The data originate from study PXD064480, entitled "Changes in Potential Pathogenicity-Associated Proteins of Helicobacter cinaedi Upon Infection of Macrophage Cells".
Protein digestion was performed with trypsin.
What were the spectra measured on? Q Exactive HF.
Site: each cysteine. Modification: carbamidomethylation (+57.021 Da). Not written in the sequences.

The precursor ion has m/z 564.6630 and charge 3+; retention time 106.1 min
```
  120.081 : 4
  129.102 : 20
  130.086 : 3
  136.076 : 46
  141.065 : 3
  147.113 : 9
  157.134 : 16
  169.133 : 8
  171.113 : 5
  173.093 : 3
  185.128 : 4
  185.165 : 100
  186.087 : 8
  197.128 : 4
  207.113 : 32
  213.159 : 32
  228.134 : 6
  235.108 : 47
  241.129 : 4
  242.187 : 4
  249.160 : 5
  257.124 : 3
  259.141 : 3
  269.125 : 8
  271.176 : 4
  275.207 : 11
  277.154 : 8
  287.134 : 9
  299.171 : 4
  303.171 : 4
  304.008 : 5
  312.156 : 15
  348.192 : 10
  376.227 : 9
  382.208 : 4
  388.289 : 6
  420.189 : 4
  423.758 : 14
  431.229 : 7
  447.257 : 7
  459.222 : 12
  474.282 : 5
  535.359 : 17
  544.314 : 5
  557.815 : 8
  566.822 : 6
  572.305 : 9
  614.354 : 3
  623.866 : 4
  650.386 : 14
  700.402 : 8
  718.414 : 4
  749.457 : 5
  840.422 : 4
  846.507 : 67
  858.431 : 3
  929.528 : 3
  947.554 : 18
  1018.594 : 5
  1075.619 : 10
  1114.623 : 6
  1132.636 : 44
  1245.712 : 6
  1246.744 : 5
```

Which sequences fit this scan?
VIYAIGGATPVDFLKK, 0.99

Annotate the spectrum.
120.08: F immonium
129.10: y1-H2O
130.09: y1-NH3
136.08: Y immonium
147.11: y1
157.13: AI-CO internal
169.13: PV-CO internal
171.11: IG internal
173.09: AT internal
185.13: AI internal
185.17: a2
186.09: GGA internal
197.13: PV internal
207.11: YA-CO internal
213.16: b2
228.13: IGG internal
235.11: YA internal
242.19: LK internal
249.16: IY-CO internal
275.21: y2
277.15: IY internal
287.13: GGAT internal
299.17: AIGG internal
312.16: PVD internal
348.19: IYA internal
376.23: b3
388.29: y3
423.76: y7^2
447.26: b4
459.22: PVDF internal
474.28: y8^2
535.36: y4
557.82: y11-H2O^2
566.82: y11^2
572.31: PVDFL internal
614.35: y12-H2O^2
650.39: y5
700.40: PVDFLK internal
749.46: y6
846.51: y7
947.55: y8
1018.59: y9
1075.62: y10
1114.62: y11-H2O
1132.64: y11
1245.71: y12

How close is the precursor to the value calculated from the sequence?
The error is +0.8 ppm relative to the theoretical m/z of 564.6625.

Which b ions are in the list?
b2, b3 and b4.